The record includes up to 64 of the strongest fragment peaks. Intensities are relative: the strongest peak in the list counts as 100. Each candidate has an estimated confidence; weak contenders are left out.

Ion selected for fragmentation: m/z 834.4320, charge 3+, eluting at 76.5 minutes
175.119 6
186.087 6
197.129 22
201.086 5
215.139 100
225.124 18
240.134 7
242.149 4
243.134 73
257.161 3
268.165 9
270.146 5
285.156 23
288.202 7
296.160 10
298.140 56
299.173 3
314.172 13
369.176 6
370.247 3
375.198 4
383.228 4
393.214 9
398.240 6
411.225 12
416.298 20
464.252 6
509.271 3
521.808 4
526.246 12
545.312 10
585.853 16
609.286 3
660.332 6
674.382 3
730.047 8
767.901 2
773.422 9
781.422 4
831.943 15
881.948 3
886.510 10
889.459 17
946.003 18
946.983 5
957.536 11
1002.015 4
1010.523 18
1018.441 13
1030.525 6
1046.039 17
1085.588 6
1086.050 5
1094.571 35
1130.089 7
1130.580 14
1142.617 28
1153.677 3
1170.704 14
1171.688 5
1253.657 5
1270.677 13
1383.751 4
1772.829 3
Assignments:
416.298: y3 +LRK
674.382: y5 +EE
1170.704: y9
585.853: y9^2
781.422: y12^2 +FED
831.943: y13^2 +T
889.459: y14^2 +D
946.003: y15^2 +L
1010.523: y16^2 +E
1046.039: y17^2 +A
1094.571: y18^2 +P
730.047: y18^3
1130.089: y19^2 +A
243.134: b2 +EL
314.172: b3 +A
411.225: b4 +P
1153.677: y9-17
1002.015: y16-17^2
1086.050: y18-17^2
225.124: b2-18
296.160: b3-18
393.214: b4-18
464.252: b5-18
215.139: a2
383.228: a4
201.086: AE internal
240.134: APA internal
298.140: PAE internal
369.176: APAE internal
Rank 1: ELAPAELDTFEDQRLVEELRK - high, 99%
Chemical formula: C109H177N29O38
Theoretical neutral mass: 2500.2809 Da
Share of listed intensity explained: 65%
Bond coverage: 11 of 20
Source protein: Large ribosomal subunit protein uL29 (rpmC, A0A4Y4B184)
Position in protein: 7-27
Neutral mass: 2500.274 Da
Order not shown by the fragments: E1-L2, F10-D12, Q13-V16, L19-K21
Another precursor seems to contribute: VGQLQGQALLDGLAER/2 at m/z 834.46, with y1 175.119, b3 285.156, y3 375.198, b4 398.240, y6 660.332, y7 773.422, y9 957.536, y11 1142.617, y12 1270.677

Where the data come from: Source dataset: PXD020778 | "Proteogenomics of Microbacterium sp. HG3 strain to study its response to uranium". The biological material was derived from Microbacterium sp. Sample conditions: strain: HG3. Digestion: trypsin. These spectra were measured on Q Exactive HF.